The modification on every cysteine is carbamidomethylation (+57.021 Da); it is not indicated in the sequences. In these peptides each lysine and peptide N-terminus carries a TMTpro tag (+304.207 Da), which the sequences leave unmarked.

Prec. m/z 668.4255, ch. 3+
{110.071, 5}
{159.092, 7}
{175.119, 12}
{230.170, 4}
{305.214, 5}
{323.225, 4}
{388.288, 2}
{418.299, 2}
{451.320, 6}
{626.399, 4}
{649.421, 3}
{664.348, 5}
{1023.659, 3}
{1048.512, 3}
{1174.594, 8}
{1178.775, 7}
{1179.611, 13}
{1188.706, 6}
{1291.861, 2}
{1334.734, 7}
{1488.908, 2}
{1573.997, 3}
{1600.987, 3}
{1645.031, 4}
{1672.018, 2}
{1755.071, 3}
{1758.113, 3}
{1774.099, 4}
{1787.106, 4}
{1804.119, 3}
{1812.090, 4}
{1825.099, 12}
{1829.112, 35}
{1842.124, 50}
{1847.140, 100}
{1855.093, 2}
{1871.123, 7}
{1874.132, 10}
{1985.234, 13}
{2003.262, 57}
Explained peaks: 175.119: y1 +R; 626.399: y6; 418.299: b1 +L; 1573.997: b8; 1645.031: b9 +A; 1758.113: b10 +L; 2003.262: prec; 305.214: whole tag
Leading candidate: LREELKPVALAR
ID confidence: 90%
Could also be: none in contention
Modified residues: only the fixed ones | Formula: C78[13C]14H161N21[15N]4O23 | Cleavages seen: 6 of 11 | Source protein: Dihydrolipoamide acetyltransferase component of pyruvate dehydrogenase complex (Dbt, F7EMY8) | Position in protein: 290-301 | Observed mass: 2002.255 Da

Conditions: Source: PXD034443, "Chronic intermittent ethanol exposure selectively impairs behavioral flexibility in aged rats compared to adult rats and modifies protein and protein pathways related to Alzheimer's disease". Organism of origin: Rattus norvegicus. The sample: material: hippocampus; time: young adult (8 weeks old at start); tmt mix: ethanol gavage and water gavage rats; fraction: 12. Digestion: trypsin. The data come from Q Exactive HF.